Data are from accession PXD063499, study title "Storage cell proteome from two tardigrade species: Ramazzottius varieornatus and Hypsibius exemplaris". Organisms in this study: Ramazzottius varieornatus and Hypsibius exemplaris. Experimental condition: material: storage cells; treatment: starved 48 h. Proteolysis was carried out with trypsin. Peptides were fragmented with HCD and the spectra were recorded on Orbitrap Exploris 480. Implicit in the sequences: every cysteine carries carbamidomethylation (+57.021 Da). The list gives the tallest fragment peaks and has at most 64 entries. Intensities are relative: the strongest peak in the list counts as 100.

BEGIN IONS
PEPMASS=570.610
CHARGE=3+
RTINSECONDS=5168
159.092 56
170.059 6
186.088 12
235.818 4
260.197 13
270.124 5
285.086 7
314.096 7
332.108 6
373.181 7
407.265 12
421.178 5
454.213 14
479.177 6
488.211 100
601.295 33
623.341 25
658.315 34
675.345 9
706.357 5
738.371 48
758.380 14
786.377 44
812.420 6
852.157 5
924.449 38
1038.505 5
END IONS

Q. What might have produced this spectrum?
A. RTDDIGQWDSEFLK
Chance of being right: 99%
Runners-up: none

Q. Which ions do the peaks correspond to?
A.
- b4, 488.21
- imm W, 159.09
- y6, 738.37
- b7, 786.38
- y7, 924.45
- b6, 658.32
- b5, 601.30
- y5, 623.34
- a7, 758.38
- y7-NH3^2, 454.21
- y2, 260.20
- internal-GQ, 186.09
- y3, 407.27
- b3, 373.18
- internal-TDD-H2O, 314.10
- internal-DSEF, 479.18
- internal-TDD, 332.11